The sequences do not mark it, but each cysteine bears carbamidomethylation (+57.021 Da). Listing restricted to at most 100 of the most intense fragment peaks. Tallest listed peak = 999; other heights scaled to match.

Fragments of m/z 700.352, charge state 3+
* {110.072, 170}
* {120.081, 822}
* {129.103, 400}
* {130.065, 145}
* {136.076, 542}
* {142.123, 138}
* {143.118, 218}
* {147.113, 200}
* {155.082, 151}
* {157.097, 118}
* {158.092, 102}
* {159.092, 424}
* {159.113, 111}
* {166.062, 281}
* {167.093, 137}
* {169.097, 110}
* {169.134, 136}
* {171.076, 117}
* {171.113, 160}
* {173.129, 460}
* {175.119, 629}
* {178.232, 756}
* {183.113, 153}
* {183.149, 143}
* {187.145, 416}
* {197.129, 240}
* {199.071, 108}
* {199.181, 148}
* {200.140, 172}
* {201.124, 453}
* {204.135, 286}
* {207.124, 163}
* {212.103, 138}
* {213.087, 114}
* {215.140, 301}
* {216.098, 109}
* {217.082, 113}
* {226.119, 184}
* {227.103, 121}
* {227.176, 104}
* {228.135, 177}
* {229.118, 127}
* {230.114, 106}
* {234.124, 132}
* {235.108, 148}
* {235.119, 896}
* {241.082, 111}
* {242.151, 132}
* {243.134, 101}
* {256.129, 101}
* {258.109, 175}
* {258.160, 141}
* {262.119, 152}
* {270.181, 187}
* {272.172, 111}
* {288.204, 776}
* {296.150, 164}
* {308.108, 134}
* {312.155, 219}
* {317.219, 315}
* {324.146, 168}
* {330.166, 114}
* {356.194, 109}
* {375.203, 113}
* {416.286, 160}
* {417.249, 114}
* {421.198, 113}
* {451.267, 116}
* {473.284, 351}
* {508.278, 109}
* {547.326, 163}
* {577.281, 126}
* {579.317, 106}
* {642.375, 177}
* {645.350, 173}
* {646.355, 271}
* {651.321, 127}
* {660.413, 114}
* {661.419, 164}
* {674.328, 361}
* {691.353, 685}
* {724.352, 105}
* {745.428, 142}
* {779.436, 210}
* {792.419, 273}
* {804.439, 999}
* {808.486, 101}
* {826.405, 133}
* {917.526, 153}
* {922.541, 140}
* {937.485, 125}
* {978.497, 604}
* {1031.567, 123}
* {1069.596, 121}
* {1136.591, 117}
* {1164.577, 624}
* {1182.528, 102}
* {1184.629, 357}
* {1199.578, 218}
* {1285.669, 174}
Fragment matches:
804.439: y6
120.081: imm(F)
288.204: y2
691.353: y5
175.119: y1
159.092: imm(W)
674.328: y5-NH3
473.284: y4
143.118: a2
270.181: b3
171.113: b2
917.526: y7
577.281: b5
1031.567: y8
417.249: b4
724.352: b6
1182.528: b10
158.092: y1-NH3
Candidates, best first: {"LGVFCFSQENIIW[Dioxidation]ANLR": "probable"}
Modified residues: dioxidation on W13
Formula: C95H143N25O27S
Share of listed intensity explained: 28%
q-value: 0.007
From protein: Cartilage oligomeric matrix protein (COMP, P49747)
Species: Homo sapiens
Order not shown by the fragments: L1-G2, S7-E9, A14-N15

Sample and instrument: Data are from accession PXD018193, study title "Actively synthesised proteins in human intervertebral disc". Biological source: Homo sapiens. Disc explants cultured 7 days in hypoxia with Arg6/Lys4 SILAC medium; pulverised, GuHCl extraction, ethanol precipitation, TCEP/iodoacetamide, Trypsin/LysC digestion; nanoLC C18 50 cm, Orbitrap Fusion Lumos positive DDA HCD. Sample conditions: material: nucleus pulposus; treatment: ex vivo explant culture with heavy arginine and lysine in hypoxia (1% oxygen); time: 7 days; medium: arginine- and lysine-free alpha-MEM with 10% dialysed FBS, Arg6 and Lys4. The protein sample was treated with trypsin for digestion. Acquisition details: instrument Orbitrap Fusion Lumos, fragmentation HCD.